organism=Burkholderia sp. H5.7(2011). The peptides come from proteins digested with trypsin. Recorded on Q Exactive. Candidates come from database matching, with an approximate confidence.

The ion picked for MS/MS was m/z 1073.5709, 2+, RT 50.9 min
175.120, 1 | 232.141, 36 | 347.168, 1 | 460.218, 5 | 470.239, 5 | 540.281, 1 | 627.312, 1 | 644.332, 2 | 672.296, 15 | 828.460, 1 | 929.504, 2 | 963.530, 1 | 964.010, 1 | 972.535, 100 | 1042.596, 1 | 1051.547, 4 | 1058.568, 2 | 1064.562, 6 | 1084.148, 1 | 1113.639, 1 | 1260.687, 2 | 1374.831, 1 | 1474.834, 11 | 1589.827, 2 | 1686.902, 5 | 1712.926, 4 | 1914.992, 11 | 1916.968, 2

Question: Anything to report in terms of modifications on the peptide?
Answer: The answer is no.

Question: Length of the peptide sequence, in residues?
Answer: 20 residues.

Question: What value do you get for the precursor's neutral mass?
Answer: A neutral mass of 2145.127 Da follows from (m/z − 1.00728) × 2.

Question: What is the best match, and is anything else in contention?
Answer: SDTRPDTLFALTALSPIDGR (0.99)

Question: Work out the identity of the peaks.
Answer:
175.12 → y(1)
232.14 → y(2)
347.17 → y(3)
644.33 → y(6)
828.46 → y(8)
929.50 → y(9)
1042.60 → y(10)
1113.64 → y(11)
1260.69 → y(12)
1474.83 → y(14)
972.54 → y(18) 2+
460.22 → b(4)
672.30 → b(6)
1589.83 → b(15)
1686.90 → b(16)
1914.99 → b(18)
540.28 → y(5)-NH3
627.31 → y(6)-NH3
963.53 → y(18)-H2O 2+
964.01 → y(18)-NH3 2+
1064.56 → parent-H2O 2+
470.24 → internal DTRP

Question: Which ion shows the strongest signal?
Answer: m/z 972.535 is identified as y(18) 2+, representing the last 18 residues (TRPDTLFALTALSPIDGR), charge 2+.